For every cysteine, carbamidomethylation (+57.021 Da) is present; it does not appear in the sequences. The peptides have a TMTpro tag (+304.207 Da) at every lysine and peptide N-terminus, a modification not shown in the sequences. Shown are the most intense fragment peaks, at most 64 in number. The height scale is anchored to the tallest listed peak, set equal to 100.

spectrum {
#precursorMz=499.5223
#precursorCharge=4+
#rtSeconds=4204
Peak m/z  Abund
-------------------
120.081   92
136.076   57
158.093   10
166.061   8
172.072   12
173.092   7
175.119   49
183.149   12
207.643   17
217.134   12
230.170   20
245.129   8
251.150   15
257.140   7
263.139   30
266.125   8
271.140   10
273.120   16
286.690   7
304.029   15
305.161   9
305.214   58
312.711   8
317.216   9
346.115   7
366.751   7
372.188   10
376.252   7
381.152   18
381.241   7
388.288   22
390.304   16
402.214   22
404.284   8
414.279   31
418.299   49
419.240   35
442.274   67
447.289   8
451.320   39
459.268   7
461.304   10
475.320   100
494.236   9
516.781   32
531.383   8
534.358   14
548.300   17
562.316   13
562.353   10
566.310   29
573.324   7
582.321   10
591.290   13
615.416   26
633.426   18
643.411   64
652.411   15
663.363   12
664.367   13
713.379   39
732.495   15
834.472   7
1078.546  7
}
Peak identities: 175.119 = y1 +R; 419.240 = y3 +PF; 566.310 = y4 +F; 713.379 = y5 +F; 1078.546 = y8 +DLH; 442.274 = b1 +H; 652.411 = b3 +PL; 459.268 = b5 2+ +HQ; 516.781 = b6 2+ +D; 573.324 = b7 2+ +L; 158.093 = y1-NH3; 305.161 = y2-NH3; 402.214 = y3-NH3; 548.300 = y4-H2O; 414.279 = a1; 381.152 = internal HQD; 494.236 = internal LHQD; 591.290 = internal PLHQD; 120.081 = Imm-F; 305.214 = cleaved tag
Peptide call: HPLHQDLHFFPFR
Confidence: near certain
Modifications: only the fixed ones | Mass error: +0.1 ppm | Protein's organism: Rattus norvegicus

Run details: The sample comes from Rattus norvegicus. The sample: strain: Wistar (RjHan:WI), male; material: liver; fraction: 1. Protein digestion was performed with trypsin. For these measurements the instrument was Q Exactive HF and fragmentation was done by HCD.